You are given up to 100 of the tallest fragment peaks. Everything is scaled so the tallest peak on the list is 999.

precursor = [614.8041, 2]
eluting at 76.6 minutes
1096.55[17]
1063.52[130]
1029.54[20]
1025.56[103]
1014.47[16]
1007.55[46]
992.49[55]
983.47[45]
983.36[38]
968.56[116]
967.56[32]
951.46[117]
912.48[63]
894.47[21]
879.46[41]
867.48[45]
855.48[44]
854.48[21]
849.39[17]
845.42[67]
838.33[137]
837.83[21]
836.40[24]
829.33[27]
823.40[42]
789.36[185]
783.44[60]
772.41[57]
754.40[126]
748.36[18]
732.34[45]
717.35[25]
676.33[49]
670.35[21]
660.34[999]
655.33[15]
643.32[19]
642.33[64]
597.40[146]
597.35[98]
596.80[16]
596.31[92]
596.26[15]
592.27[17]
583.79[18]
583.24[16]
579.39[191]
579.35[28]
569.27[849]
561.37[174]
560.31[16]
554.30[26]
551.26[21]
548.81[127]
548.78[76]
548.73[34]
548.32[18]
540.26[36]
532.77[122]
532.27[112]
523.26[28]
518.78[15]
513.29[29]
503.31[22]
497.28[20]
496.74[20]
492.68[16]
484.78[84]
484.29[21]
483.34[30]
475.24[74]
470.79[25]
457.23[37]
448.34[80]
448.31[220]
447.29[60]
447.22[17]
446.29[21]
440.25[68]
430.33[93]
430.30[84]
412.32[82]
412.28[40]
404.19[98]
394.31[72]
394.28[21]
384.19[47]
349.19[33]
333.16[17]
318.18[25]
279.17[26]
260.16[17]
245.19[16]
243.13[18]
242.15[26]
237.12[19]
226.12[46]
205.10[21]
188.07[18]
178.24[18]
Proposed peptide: TLPQGYGQFAF
Conf.: almost certain
Elemental formula: C59H81N13O16
Calculated monoisotopic mass: 1227.5924 Da
Share of listed intensity explained: 39%
Backbone bonds with an ion: 8 of 10
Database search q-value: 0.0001
Source protein: E3 ubiquitin-protein ligase RNF126 (RNF126, Q9BV68)
Measured neutral mass: 1227.594 Da
Order not fixed by the main ion series: T1-L2, P3-Q4
Labelled peaks:
660.34: b6
569.27: y5
789.36: y7
1063.52: b10
404.19: GQFA internal
440.25: b4
845.42: b8
642.33: b6-H2O
992.49: b9
384.19: y3
732.34: y6
717.35: b7
497.28: b5
237.12: y2
333.16: GQF internal
1014.47: y9

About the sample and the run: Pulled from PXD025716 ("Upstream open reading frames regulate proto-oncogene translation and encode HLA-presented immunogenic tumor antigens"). Species sampled: Homo sapiens. The sample: material: CD34-enriched hematopoietic progenitor cells from mobilized blood; clinical group: benign (no hematological malignancy); extract: HLA class I peptides (W6/32 immunoaffinity); method: nano-LC-MS/MS, Orbitrap Fusion Lumos, CID, positive. Protease digestion: not performed. Fragment ions were generated by CID.